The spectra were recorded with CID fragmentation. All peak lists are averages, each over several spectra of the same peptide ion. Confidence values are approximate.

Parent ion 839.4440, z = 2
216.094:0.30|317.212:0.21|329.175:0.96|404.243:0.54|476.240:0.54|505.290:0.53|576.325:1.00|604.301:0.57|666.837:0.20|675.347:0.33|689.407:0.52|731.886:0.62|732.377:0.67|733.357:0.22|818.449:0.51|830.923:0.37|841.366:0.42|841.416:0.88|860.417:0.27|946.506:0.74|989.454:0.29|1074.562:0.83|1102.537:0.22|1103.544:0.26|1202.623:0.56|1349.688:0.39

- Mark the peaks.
  317.212,y3 +IGK
404.243,y4 +S
505.290,y5 +T
576.325,y6 +A
689.407,y7 +I
818.449,y8 +E
946.506,y9 +Q
1074.562,y10 +Q
1202.623,y11 +Q
1349.688,y12 +F
675.347,y12 2+
731.886,y13 2+ +L
216.094,b2 +SQ
329.175,b3 +L
476.240,b4 +F
604.301,b5 +Q
860.417,b7 +QQ
989.454,b8 +E
1102.537,b9 +I
666.837,y12-NH3 2+
830.923,precursor-NH3 2+
732.377,y13 2+ 13C
1103.544,b9 13C

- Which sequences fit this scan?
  {"SQLFQQQEIATSIGK": "99%"}

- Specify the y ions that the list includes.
  y3, y4, y5, y6, y7, y8, y9, y10, y11, y12 and y13.

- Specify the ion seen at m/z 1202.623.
  For m/z 1202.623, the assignment is y11: the last 11 residues (QQQEIATSIGK), charge 1+.

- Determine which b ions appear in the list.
  b2, b3, b4, b5, b7, b8 and b9.

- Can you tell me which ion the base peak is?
  It is y6 at m/z 576.325: the last 6 residues (ATSIGK), charge 1+.